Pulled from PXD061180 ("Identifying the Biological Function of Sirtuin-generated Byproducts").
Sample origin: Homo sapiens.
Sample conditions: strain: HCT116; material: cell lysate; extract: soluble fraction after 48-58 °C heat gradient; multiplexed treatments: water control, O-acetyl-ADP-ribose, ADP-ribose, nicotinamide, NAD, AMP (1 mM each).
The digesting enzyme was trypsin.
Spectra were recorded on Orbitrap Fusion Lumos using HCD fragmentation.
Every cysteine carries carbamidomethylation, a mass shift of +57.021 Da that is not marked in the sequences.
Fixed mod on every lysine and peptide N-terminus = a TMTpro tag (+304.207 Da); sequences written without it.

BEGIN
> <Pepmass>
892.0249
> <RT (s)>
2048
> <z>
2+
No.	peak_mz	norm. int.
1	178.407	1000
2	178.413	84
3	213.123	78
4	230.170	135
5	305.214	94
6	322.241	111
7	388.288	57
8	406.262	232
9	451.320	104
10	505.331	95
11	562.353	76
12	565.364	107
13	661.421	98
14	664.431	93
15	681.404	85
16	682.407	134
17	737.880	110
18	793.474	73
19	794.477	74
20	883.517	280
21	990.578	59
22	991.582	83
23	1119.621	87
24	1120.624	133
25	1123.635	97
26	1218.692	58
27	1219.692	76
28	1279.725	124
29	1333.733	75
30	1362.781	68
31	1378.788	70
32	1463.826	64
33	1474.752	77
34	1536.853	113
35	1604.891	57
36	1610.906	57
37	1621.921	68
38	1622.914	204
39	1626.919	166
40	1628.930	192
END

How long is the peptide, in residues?
It contains 11 residues.

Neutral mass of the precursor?
1782.035 Da, obtained as 2 × (m/z − 1.00728).

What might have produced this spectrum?
TVGVTEVEVNK - 99%

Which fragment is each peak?
305.214 [cleaved tag] | 406.262 [b1] | 451.320 [y1] | 505.331 [b2] | 562.353 [b3] | 565.364 [y2] | 661.421 [b4] | 664.431 [y3] | 793.474 [y4] | 794.477 [y4+i] | 883.517 [precursor-NH3^2] | 990.578 [b7] | 1119.621 [b8] | 1218.692 [b9] | 1219.692 [b9+i]